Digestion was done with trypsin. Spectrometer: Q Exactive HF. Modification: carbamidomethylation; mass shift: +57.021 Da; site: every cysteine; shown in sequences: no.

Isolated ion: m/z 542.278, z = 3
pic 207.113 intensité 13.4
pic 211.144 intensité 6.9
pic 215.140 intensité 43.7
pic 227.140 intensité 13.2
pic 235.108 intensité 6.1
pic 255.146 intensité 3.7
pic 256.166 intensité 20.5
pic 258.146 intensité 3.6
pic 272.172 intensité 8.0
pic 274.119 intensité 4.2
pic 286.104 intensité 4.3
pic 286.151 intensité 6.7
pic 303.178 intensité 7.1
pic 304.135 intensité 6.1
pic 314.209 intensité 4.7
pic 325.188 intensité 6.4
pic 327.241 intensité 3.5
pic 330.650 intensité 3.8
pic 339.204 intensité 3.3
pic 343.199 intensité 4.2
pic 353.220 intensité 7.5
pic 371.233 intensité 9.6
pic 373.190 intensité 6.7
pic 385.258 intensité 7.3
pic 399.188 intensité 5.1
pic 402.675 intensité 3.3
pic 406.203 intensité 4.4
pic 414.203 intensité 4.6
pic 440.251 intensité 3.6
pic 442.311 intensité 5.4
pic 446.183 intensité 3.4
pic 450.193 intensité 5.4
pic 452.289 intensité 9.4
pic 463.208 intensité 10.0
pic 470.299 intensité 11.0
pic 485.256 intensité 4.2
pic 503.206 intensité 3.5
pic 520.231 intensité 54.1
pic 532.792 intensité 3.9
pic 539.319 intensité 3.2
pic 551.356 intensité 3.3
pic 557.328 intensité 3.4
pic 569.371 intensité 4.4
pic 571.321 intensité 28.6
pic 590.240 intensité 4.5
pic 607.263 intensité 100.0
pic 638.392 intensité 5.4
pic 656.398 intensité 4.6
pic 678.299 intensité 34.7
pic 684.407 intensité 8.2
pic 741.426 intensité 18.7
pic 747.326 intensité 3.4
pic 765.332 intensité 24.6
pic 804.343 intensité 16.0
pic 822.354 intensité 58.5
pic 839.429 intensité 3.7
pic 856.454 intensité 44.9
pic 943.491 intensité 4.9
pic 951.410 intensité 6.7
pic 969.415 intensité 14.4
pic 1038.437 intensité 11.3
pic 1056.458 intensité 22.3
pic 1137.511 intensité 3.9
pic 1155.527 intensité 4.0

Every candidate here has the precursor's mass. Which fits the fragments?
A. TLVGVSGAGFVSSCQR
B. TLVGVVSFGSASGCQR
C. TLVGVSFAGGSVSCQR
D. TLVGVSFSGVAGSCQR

Candidate B. How many b and y ions match? 8 for A, 17 for B, 8 for C and 11 for D.

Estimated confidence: near certain
Fragment ions: 303.178 is y2, 463.208 is y3, 520.231 is y4, 607.263 is y5, 304.135 is y5^2, 678.299 is y6, 765.332 is y7, 822.354 is y8, 969.415 is y9, 1056.458 is y10, 1155.527 is y11, 215.140 is b2, 314.209 is b3, 371.233 is b4, 470.299 is b5, 569.371 is b6, 656.398 is b7, 286.151 is y2-NH3, 446.183 is y3-NH3, 503.206 is y4-NH3, 590.240 is y5-NH3, 330.650 is y6-H2O^2, 747.326 is y7-H2O, 804.343 is y8-H2O, 402.675 is y8-H2O^2, 951.410 is y9-H2O, 1038.437 is y10-H2O, 1137.511 is y11-H2O, 353.220 is b4-H2O, 452.289 is b5-H2O, 551.356 is b6-H2O, 638.392 is b7-H2O, 207.113 is internal SF-CO, 235.108 is internal SF, 256.166 is internal VGV, 343.199 is internal GVVS